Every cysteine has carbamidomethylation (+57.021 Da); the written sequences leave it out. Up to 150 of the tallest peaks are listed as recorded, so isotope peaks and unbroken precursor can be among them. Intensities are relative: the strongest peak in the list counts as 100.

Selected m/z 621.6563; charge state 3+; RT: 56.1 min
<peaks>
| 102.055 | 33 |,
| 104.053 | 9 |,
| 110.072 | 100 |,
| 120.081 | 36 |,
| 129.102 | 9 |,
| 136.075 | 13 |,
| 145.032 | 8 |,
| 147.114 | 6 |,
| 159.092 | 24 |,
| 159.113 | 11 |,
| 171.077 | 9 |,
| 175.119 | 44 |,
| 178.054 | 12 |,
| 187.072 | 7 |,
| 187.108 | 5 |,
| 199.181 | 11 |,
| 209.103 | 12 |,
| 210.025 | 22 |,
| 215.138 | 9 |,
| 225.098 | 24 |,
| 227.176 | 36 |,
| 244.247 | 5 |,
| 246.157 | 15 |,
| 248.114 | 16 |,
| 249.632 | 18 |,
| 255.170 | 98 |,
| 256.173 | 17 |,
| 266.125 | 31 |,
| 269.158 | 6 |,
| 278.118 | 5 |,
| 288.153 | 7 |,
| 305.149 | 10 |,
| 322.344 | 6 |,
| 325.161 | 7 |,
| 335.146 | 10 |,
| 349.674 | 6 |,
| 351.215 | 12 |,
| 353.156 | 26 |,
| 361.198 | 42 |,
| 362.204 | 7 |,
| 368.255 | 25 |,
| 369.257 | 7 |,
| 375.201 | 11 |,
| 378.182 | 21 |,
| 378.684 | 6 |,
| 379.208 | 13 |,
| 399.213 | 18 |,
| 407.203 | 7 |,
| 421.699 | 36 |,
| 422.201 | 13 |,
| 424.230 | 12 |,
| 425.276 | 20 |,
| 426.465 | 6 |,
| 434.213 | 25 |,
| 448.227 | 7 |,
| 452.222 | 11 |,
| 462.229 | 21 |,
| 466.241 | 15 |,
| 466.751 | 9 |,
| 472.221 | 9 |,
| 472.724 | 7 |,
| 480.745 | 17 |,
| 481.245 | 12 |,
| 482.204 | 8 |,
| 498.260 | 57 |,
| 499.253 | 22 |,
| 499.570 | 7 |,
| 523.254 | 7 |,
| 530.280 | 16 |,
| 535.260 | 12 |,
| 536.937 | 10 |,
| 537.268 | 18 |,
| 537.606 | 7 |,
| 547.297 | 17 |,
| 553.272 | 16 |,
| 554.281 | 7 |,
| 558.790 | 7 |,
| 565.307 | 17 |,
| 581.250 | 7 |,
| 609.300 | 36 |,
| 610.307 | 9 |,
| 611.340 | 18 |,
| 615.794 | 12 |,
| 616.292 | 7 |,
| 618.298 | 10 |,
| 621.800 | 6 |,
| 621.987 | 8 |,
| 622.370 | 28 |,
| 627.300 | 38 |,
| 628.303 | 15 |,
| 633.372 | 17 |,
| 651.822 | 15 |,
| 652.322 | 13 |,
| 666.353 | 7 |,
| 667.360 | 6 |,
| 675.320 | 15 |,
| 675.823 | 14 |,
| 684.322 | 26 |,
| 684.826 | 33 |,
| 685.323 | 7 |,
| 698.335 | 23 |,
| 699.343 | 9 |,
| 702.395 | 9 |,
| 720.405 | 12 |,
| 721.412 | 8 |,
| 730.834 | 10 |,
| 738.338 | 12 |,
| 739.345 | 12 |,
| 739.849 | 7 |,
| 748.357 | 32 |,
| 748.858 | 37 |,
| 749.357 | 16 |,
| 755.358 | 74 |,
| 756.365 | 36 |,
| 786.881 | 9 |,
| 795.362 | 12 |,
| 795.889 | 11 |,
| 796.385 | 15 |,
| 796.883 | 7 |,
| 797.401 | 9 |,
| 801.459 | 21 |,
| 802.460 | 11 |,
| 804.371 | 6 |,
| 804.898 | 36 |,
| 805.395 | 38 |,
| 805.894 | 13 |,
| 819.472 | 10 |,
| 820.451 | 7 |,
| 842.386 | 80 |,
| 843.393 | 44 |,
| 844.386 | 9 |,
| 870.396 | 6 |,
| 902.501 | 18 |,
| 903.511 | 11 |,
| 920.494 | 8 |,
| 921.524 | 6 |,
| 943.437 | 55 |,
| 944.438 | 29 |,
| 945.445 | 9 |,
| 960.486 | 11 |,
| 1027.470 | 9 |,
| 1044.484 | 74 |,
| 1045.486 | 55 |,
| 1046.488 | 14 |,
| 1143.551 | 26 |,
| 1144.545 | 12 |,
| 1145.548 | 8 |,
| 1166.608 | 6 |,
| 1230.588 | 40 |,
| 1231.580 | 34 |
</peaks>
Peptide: [Formyl]-LILGAHSVTTSGAEHWR
Reliability: good, 85%
Other contenders: other - speculative, 15%
Mods: formylation on the N-terminus
Molecular formula: C82H127N25O25
Mass error: +1.9 ppm
Matched intensity: 69%
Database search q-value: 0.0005
Neutral mass: 1861.947 Da
Fragment assignments:
175.119  y1
361.198  y2
498.260  y3
249.632  y3²⁺
627.300  y4
698.335  y5
349.674  y5²⁺
755.358  y6
378.182  y6²⁺
842.386  y7
421.699  y7²⁺
943.437  y8
472.221  y8²⁺
1044.484  y9
1143.551  y10
1230.588  y11
615.794  y11²⁺
684.322  y12²⁺
748.357  y14²⁺
804.898  y15²⁺
536.937  y15³⁺
255.170  b2
368.255  b3
425.276  b4
633.372  b6
720.405  b7
819.472  b8
305.149  y4-H2O²⁺
738.338  y6-NH3
1027.470  y9-NH3
675.320  y12-H2O²⁺
739.345  y14-H2O²⁺
795.889  y15-H2O²⁺
796.385  y15-NH3²⁺
702.395  b7-H2O
801.459  b8-H2O
902.501  b9-H2O
227.176  a2
159.113  int SV-CO
187.108  int SV
209.103  int AH
225.098  int HS
266.125  int GAH
353.156  int GAHS
379.208  int LGAH
102.055  imm E
110.072  imm H
159.092  imm W
256.173  b2 M+1
362.204  y2 M+1
369.257  b3 M+1
378.684  y6²⁺ M+1
422.201  y7²⁺ M+1
472.724  y8²⁺ M+1
537.268  y15³⁺ M+1
537.606  y15³⁺ M+2
616.292  y11²⁺ M+1
628.303  y4 M+1
675.823  y12-H2O²⁺ M+1
684.826  y12²⁺ M+1
685.323  y12²⁺ M+2
699.343  y5 M+1
721.412  b7 M+1
739.849  y14-H2O²⁺ M+1
748.858  y14²⁺ M+1
749.357  y14²⁺ M+2
756.365  y6 M+1
796.883  y15-NH3²⁺ M+1
802.460  b8-H2O M+1
805.395  y15²⁺ M+1
805.894  y15²⁺ M+2
843.393  y7 M+1
903.511  b9-H2O M+1
944.438  y8 M+1
945.445  y8 M+2
1045.486  y9 M+1
1046.488  y9 M+2
1144.545  y10 M+1
1145.548  y10 M+2

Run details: Organisms in this study: Mus musculus and Rattus norvegicus. Conditions of this sample: genotype: T178B knockdown (shRNA); treatment: affinity purification with anti-PTPRS; method: Q Exactive HF-X, HCD top25. The digest was prepared with trypsin.